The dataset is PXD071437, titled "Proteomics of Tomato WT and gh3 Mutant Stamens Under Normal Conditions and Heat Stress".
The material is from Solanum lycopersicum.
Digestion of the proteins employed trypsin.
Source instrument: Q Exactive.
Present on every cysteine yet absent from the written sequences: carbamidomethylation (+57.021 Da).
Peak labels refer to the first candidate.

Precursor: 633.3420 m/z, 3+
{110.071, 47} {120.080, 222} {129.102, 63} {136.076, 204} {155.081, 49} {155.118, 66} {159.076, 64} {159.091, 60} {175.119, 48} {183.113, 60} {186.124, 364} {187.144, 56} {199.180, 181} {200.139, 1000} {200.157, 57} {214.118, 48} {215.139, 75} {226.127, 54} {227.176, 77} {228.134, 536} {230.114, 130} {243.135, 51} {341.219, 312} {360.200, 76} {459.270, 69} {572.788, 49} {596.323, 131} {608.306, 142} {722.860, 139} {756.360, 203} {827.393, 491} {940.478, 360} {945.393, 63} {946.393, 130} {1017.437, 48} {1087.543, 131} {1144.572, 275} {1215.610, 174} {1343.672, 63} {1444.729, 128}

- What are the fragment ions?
  175.119 (y1 +R); 360.200 (y3 +AN); 459.270 (y4 +V); 596.323 (y5 +H); 756.360 (y6 +C); 827.393 (y7 +A); 940.478 (y8 +I); 1087.543 (y9 +F); 1144.572 (y10 +G); 572.788 (y10^2+); 1215.610 (y11 +A); 608.306 (y11^2+); 1343.672 (y13 +GA); 1444.729 (y14 +T); 722.860 (y14^2+); 228.134 (b2 +NI); 341.219 (b3 +L); 200.139 (a2); 159.076 (int. TG); 187.144 (int. IT-CO); 199.180 (int. IL-CO); 215.139 (int. IT); 227.176 (int. IL); 230.114 (int. TGA); 110.071 (imm(H)); 120.080 (imm(F))

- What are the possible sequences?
  NILITGAAGFIACHVANR
How sure: very high
Alternatives: -

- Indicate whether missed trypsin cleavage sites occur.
  None present.

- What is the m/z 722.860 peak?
  The ion observed at m/z 722.860 is y14^2+. It represents the last 14 residues (TGAAGFIACHVANR), charge 2+.

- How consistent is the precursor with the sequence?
  The m/z calculates to 633.3404, so the error is +2.6 ppm.

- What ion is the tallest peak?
  The peak at m/z 200.139 belongs to a2, i.e. the first 2 residues (NI), charge 1+, minus CO.